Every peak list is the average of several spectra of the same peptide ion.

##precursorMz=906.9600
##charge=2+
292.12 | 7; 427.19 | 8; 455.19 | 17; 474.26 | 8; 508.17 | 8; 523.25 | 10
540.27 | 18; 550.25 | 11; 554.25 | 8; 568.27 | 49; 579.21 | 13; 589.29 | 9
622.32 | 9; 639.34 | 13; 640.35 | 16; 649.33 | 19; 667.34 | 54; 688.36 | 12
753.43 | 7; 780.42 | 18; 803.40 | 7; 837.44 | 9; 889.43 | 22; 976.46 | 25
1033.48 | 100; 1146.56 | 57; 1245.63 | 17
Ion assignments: 474.26 -> y4, 589.29 -> y5 +D, 688.36 -> y6 +V, 889.43 -> y8 +SN, 976.46 -> y9 +S, 1033.48 -> y10 +G, 1146.56 -> y11 +L, 1245.63 -> y12 +V, 292.12 -> b3 +SGF, 455.19 -> b4 +Y, 568.27 -> b5 +L, 667.34 -> b6 +V, 780.42 -> b7 +L, 837.44 -> b8 +G, 550.25 -> b5-H2O, 649.33 -> b6-H2O, 427.19 -> a4, 540.27 -> a5, 639.34 -> a6
Peptide call: SGFYLVLGSSNVDEGLR
Assignment confidence: 99%
Other possibilities: none in contention
PTMs: none; Explained intensity: 86%; Backbone bonds with an ion: 10 of 16

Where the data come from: The specimen is from Zea mays. Fragmentation by CID.